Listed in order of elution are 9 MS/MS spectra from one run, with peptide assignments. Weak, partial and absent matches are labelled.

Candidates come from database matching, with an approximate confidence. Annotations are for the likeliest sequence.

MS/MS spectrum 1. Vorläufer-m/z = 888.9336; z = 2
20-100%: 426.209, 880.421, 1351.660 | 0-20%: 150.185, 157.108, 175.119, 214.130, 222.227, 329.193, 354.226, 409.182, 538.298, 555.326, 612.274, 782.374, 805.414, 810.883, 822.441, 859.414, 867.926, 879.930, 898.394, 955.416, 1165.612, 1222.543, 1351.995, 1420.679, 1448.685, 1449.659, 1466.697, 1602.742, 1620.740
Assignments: none made
Proposed sequence: unidentified

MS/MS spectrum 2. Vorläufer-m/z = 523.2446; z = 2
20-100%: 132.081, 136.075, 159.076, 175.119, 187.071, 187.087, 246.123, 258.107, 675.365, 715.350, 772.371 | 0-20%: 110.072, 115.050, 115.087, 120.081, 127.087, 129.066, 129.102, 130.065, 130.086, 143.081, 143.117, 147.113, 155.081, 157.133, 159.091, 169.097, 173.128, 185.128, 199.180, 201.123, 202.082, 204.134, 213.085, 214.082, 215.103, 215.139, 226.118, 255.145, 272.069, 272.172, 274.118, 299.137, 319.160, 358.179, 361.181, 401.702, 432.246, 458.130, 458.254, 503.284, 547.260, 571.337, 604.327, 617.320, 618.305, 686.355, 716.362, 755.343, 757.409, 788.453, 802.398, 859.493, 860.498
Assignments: 159.091 (imm(W)); 175.119 (y1); 226.118 (GPA internal); 246.123 (a2); 274.118 (b2); 358.179 (y6 2+); 361.181 (y3); 547.260 (y4); 715.350 (y6); 755.343 (y7-NH3); 772.371 (y7)
Proposed sequence: SWGPAWGER
Posterior probability: 99%
Not ruled out: none
Modifications: none; Molecular formula: C48H64N14O13; Precursor error: -2.9 ppm; Intensity explained: 33%; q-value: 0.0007; Protein's organism: Homo sapiens; Specificity: one end was not made by the enzyme; Order taken from the database: S1-W2, P4-A5, G7-E8

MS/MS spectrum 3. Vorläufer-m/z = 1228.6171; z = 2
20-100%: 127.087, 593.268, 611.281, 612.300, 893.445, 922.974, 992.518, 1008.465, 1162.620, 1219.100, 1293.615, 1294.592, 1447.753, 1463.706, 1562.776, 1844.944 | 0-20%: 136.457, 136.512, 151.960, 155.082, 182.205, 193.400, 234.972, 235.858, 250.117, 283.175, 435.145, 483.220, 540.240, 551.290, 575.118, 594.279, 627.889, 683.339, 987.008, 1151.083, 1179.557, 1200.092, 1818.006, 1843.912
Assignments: none made
Proposed sequence: unidentified

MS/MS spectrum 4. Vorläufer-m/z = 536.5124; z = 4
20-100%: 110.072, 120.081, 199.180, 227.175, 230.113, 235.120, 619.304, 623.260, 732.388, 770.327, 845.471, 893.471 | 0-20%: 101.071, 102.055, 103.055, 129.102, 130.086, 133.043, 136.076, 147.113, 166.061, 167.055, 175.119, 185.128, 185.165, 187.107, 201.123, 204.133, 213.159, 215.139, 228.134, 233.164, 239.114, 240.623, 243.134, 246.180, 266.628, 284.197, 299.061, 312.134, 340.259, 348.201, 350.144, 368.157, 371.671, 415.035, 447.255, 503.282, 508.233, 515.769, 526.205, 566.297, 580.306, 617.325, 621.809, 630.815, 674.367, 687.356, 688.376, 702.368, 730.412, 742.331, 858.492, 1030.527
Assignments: 101.071 (imm(Q)); 102.055 (imm(E)); 110.072 (imm(H)); 120.081 (imm(F)); 129.102 (y1-H2O); 130.086 (y1-NH3); 133.043 (imm(C(cam))); 136.076 (imm(Y)); 147.113 (y1); 215.139 (IE-CO internal); 228.134 (LN internal); 235.120 (b2); 239.114 (TH internal); 243.134 (IE internal); 246.180 (y2); 312.134 (b5 2+); 348.201 (b3); 350.144 (ETH-H2O internal); 368.157 (ETH internal); 503.282 (y4); 508.233 (b4); 515.769 (y8 2+); 526.205 (HLC[+57.0215]D internal); 566.297 (y9 2+); 617.325 (y5); 621.809 (y10-H2O 2+); 623.260 (b5); 630.815 (y10 2+); 687.356 (y11 2+); 730.412 (y6); 742.331 (a6); 770.327 (b6); 893.471 (y7); 1030.527 (y8)
Proposed sequence: PHLC[+57.0215]DFIETHYLNEQVK
Posterior probability: 99%
Not ruled out: none
Modifications: carbamidomethylation on C4; Molecular formula: C96H143N25O29S; Precursor error: +0.0 ppm; Intensity explained: 59%; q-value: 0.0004; Protein's organism: Homo sapiens; Specificity: one end was not made by the enzyme; Order taken from the database: P1-H2, E14-Q15

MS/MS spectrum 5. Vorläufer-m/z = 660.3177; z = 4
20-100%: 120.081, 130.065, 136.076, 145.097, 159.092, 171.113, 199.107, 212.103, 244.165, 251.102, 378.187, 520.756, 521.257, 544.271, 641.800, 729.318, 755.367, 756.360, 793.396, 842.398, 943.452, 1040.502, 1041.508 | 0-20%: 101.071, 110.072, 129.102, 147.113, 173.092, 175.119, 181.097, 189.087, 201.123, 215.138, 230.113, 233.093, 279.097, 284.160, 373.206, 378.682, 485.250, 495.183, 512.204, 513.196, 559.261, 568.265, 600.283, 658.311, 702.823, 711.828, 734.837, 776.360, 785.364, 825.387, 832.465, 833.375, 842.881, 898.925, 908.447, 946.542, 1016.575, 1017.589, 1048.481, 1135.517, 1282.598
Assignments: 110.072 (imm(H)); 120.081 (imm(F)); 129.102 (y1-H2O); 147.113 (y1); 159.092 (imm(W)); 244.165 (y2); 373.206 (y3); 378.187 (y8 2+); 485.250 (HSIF internal); 512.204 (PNGGGE internal); 544.271 (y6); 559.261 (b11-H2O 2+); 568.265 (b11 2+); 641.800 (b12 2+); 658.311 (y7); 734.837 (b13 2+); 755.367 (y8); 776.360 (b14-H2O 2+); 785.364 (b14 2+); 833.375 (b15-H2O 2+); 842.398 (y9); 898.925 (b16 2+); 1135.517 (b11); 1282.598 (b12)
Proposed sequence: FN[+0.9840]GGGHINHSIFWTNLSPNGGGEPK
Posterior probability: 85%
Not ruled out: FNGGGHIN[+0.9840]HSIFWTNLSPNGGGEPK (5%)
Modifications: deamidation on N2; Molecular formula: C118H168N34O36; Precursor error: +2.1 ppm; Intensity explained: 40%; Protein's organism: Homo sapiens; Order taken from the database: F1-I11, N15-L16

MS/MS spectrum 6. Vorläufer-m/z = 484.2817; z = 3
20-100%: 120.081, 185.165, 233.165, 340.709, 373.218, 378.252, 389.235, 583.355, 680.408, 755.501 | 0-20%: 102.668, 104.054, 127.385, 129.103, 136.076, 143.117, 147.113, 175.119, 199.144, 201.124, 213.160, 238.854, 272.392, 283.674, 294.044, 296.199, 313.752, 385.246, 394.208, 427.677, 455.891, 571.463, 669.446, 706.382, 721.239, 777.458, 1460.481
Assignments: 104.054 (imm(M)); 175.119 (y1); 201.124 (b2); 283.674 (y5-NH3 2+); 296.199 (b3-H2O); 340.709 (y6 2+); 373.218 (y3); 385.246 (b4); 389.235 (y7 2+); 583.355 (y5); 680.408 (y6); 777.458 (y7)
Proposed sequence: LSLARMPPPLPTR isolated at M+2
Posterior probability: 90%
Not ruled out: none
Modifications: none; Molecular formula: C65H113N19O16S; Intensity explained: 46%; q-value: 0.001; Protein's organism: Homo sapiens; Order taken from the database: L1-S2, L3-A4, R5-M6, P9-L10, P11-T12

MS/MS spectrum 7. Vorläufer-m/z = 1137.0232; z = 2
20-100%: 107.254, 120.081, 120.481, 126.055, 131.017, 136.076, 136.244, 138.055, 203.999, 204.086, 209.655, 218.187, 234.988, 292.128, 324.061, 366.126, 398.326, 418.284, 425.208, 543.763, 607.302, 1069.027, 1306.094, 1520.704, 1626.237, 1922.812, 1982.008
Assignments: 120.081 (imm(F)); 607.302 (y6); 1520.704 (b15)
Proposed sequence: QEMASASSSQRGRSGSGNFGGGR isolated at M+2
Posterior probability: 60%
Not ruled out: none

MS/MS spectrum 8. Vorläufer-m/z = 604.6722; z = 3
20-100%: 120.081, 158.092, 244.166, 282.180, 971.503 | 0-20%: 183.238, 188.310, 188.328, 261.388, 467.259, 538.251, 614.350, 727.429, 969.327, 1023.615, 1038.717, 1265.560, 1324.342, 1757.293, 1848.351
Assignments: 120.081 (imm(F)); 158.092 (a2); 244.166 (y2); 282.180 (PAI internal); 467.259 (b5); 614.350 (y6); 727.429 (y7); 971.503 (y9)
Proposed sequence: NAPAIIFIDELDAIAPK isolated at M+1
Posterior probability: 90%
Not ruled out: none
Modifications: none; Molecular formula: C84H135N19O25; Intensity explained: 63%; Order taken from the database: N1-I5, I6-I8, D9-E10, D12-A15, P16-K17

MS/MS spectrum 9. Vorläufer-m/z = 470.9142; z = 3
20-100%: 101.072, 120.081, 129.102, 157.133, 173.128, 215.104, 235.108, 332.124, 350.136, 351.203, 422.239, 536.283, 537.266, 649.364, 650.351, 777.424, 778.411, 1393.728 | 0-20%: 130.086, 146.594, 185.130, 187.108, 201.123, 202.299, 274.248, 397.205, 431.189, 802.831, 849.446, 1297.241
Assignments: 120.081 (imm(F)); 129.102 (y1-H2O); 130.086 (y1-NH3); 157.133 (LA-CO internal); 173.128 (SL-CO internal); 185.130 (LA internal); 187.108 (a2); 201.123 (SL internal); 215.104 (b2); 235.108 (FS internal); 332.124 (DFS-H2O internal); 350.136 (DFS internal); 351.203 (y3); 422.239 (y4); 431.189 (b4-H2O); 537.266 (y5); 650.351 (y6); 778.411 (y8); 849.446 (y9)
Proposed sequence: VDFSLAGALN[+0.9840]AGFK
Posterior probability: 98%
Not ruled out: none
Modifications: deamidation on N10; Molecular formula: C65H99N15O20; Precursor error: +1.2 ppm; Intensity explained: 78%; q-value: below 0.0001; Protein's organism: Homo sapiens; Order taken from the database: V1-D2, F3-L5, G7-A8, G12-K14

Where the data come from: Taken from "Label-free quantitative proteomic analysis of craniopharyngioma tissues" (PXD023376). The analysed material came from Homo sapiens. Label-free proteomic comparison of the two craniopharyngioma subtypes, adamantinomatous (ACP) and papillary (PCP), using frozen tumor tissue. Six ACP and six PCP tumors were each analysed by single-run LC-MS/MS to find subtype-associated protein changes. Frozen tumor tissue digested with trypsin; label-free nanoLC-MS/MS on Ultimate 3000 RSLC with EASY-Spray C18 50 cm column coupled to Q Exactive Plus, data-dependent top-15 HCD acquisition. Experimental condition: material: tumor tissue; clinical group: adamantinomatous craniopharyngioma. The protein sample was treated with trypsin for digestion. How were the spectra acquired? On Q Exactive Plus, using HCD.